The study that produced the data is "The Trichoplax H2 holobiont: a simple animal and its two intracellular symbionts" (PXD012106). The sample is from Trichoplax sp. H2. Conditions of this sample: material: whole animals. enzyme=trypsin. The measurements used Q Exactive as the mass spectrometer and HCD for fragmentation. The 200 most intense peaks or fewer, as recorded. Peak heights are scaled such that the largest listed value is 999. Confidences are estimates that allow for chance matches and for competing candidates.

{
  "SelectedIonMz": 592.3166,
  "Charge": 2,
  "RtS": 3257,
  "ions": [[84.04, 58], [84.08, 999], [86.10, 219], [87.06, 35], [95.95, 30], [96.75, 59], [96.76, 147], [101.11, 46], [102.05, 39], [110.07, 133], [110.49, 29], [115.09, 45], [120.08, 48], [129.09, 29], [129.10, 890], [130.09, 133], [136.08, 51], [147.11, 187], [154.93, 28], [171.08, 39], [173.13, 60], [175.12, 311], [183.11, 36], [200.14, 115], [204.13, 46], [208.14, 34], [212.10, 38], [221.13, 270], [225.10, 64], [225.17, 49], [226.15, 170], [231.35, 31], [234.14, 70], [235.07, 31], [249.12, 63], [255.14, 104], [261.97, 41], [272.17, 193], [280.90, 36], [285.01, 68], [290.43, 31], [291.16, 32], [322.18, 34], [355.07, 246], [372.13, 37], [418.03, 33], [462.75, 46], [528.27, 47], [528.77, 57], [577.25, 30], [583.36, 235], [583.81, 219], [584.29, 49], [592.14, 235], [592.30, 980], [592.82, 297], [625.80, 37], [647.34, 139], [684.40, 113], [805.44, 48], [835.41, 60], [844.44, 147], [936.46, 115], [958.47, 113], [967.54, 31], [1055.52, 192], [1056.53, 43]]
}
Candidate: KPNC[Carbamidomethyl]TPTIPR [0.99]
Mods: carbamidomethylation on C4
Theoretical neutral mass: 1182.6179 Da
Precursor error: +0.6 ppm
Intensity explained: 35%
Bond coverage: 6 of 9
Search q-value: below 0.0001
Source protein: VWFC domain-containing protein (TRIADDRAFT_64394, B3SCG0)
Protein positions: 1840-1849
Precursor neutral mass: 1182.619 Da
Stretches of unproven order: T5-I8
Peak identities:
84.08: imm K-NH3
86.10: imm L/I
87.06: imm N
101.11: a1
175.12: y1
208.14: b2-H2O
226.15: b2
255.14: y2-NH3
272.17: y2
322.18: b3-H2O
372.13: PNC[Carbamidomethyl] internal
528.27: y9++
583.81: precursor-NH3++
684.40: y6
844.44: y7
958.47: y8
1055.52: y9
1056.53: y9 13C